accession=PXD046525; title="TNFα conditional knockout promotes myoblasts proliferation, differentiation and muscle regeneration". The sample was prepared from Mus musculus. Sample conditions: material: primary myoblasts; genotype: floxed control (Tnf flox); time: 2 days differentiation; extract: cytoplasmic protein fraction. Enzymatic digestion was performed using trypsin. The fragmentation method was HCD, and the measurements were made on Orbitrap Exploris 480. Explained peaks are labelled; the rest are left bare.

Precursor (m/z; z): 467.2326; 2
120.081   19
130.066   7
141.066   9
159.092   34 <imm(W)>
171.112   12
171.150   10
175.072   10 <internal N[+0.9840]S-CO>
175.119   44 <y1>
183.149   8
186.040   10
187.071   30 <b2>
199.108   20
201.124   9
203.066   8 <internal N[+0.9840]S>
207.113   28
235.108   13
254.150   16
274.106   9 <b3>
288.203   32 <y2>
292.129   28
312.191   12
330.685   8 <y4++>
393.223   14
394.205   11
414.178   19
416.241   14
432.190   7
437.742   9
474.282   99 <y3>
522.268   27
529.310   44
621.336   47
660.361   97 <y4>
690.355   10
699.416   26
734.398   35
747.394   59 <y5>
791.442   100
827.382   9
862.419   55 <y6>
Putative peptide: AN[+0.9840]SWWLR, 99%
Mods: deamidation on N2
Chemical formula: C44H60N12O11
Calculated monoisotopic mass: 932.4505 Da
Mass error: +0.2 ppm
Share of listed intensity explained: 46%
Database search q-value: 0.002
Protein match: Bifunctional purine biosynthesis protein ATIC (Atic, Q9CWJ9)
Species: Mus musculus
Precursor neutral mass: 932.451 Da
Stretches of unproven order: none